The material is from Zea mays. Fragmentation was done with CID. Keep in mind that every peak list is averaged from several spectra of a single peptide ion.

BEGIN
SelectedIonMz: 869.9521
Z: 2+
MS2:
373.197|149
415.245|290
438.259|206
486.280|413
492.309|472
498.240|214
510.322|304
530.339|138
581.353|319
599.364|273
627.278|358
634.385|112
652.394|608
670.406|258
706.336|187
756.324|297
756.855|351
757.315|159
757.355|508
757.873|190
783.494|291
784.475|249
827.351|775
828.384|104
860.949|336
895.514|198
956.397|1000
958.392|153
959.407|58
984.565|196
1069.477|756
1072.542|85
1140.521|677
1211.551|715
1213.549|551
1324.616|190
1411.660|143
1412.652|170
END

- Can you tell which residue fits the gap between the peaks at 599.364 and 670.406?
  The peaks are 71.042 apart, matching alanine (A) with residue mass 71.037.

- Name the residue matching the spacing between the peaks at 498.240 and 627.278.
  Difference 129.038, in line with glutamate (E) (residue mass 129.043).

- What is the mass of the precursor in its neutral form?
  Taking the proton mass 1.00728 off the m/z and then multiplying by 2 gives 1737.890 Da.

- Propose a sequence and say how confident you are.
  - LLTSLAALEAEEHADR | near certain

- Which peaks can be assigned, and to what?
  415.245,b4
498.240,y4
510.322,b5-18
581.353,b6-18
599.364,b6
627.278,y5
652.394,b7-18
670.406,b7
706.336,y13^2
756.324,y6
756.855,y14^2
757.315,y6 iso1
757.355,y14^2 iso1
783.494,b8
827.351,y7
860.949,p-18^2
956.397,y8
1069.477,y9
1140.521,y10
1211.551,y11
1324.616,y12
1411.660,y13
1412.652,y13 iso1